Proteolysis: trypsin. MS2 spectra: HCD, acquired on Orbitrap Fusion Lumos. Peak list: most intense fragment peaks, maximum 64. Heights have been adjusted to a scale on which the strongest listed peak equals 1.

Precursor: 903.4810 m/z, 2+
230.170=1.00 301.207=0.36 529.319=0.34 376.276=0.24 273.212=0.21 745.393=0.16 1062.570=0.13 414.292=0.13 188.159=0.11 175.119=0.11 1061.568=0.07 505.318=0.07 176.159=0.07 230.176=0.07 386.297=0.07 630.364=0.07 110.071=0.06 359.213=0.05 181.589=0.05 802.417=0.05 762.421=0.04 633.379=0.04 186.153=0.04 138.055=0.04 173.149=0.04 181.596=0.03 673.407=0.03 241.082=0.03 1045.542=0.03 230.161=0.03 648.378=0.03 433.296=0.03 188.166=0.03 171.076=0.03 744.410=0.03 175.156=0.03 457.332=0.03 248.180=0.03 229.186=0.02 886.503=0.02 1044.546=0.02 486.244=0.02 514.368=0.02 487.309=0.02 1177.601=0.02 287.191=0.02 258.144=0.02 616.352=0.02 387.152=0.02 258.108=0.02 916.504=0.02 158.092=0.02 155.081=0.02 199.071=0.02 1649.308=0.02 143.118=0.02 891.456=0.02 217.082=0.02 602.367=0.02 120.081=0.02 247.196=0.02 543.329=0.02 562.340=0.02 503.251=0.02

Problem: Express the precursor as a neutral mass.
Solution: Result 1804.947 Da; calc: (m/z − 1.00728) × 2.

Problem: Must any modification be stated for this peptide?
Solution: Yes, the peptide has a TMT 6/10/11-plex tag on the N-terminus, deamidation on N5 and a TMT 6/10/11-plex tag on K12.

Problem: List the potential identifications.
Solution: (+229.16)-AIDTN(+0.98)GLEEQEK(+229.16)
Confidence: 0.99

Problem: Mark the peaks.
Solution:
cleaved tag: 230.170
b1+: 301.207
b3+: 529.319
y1+: 376.276
a1+: 273.212
b5+: 745.393
b2+: 414.292
y7+: 1061.568
y2+: 505.318
a2+: 386.297
b4+: 630.364
b6+: 802.417
y4+: 762.421
y3+: 633.379
y4-H2O+: 744.410
b8+: 1044.546
y2-H2O+: 487.309
y3-NH3+: 616.352
int. EEQ: 387.152
int. EQ: 258.108
int. DT-H2O: 199.071
y5+: 891.456
int. DT: 217.082
a4+: 602.367